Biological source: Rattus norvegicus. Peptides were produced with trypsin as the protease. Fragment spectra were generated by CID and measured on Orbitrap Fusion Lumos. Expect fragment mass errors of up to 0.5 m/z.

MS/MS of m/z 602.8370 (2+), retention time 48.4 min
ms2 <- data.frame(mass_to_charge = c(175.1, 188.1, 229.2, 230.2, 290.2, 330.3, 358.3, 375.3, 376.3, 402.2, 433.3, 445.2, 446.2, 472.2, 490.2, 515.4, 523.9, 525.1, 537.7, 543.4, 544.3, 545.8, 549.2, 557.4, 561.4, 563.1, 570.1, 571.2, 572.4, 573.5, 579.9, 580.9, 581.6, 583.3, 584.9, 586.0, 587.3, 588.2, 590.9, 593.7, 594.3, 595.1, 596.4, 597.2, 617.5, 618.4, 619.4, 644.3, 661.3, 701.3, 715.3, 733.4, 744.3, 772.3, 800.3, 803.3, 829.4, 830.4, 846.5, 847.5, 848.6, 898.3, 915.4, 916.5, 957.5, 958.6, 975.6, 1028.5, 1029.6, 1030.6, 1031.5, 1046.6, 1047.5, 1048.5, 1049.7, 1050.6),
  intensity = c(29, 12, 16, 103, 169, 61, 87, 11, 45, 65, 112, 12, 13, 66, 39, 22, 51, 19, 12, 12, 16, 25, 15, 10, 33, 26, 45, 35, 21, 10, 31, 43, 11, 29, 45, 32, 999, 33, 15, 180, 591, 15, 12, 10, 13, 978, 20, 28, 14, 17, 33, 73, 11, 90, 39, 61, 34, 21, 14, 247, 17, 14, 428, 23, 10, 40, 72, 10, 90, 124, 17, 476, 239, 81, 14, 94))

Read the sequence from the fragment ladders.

Since the precursor at m/z 602.8370 has charge 2+, its neutral mass is 1203.659 Da.

y series, read from the C-terminus, starting from water plus a proton (19.018):
y1 376.3: +357.3 = K(+229.16)
y2 433.3: +57.0 = G
y3 561.4: +128.1 = Q
y4 618.4: +57.0 = G
y5 733.4: +115.0 = D
y6 847.5: +114.1 = N
MH+ minus the last y ion: 357.2 = Q with the terminal +229.16

b-ion ladder, read starting at the N-terminus, from a single proton (1.007):
b2 472.2: +471.2 = a gap consistent with E + L/I, or N + Q, after taking off the terminal +229.16
b3 587.3: +115.1 = D
b4 644.3: +57.0 = G
b5 772.3: +128.0 = Q
Beyond the last b ion, up to the whole peptide (MH+, less water): 414.4 = a gap consistent with G + K(+229.16)

The matched peptide is [TMT6plex]-QNDGQGK[TMT6plex], calculated mass 1203.661 Da.

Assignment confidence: 0.99
Annotation:
y1 +K[TMT6plex]: 376.3
y2 +G: 433.3
y3 +Q: 561.4
y4 +G: 618.4
y5 +D: 733.4
y6 +N: 847.5
b2 +[TMT6plex]-QN: 472.2
b3 +D: 587.3
b4 +G: 644.3
b5 +Q: 772.3
y5-H2O: 715.3
b3-NH3: 570.1
a1: 330.3
b1 or y1-H2O: 358.3
precursor-H2O++: 593.7
b3 M+1: 588.2
y4 M+1: 619.4
y6 M+1: 848.6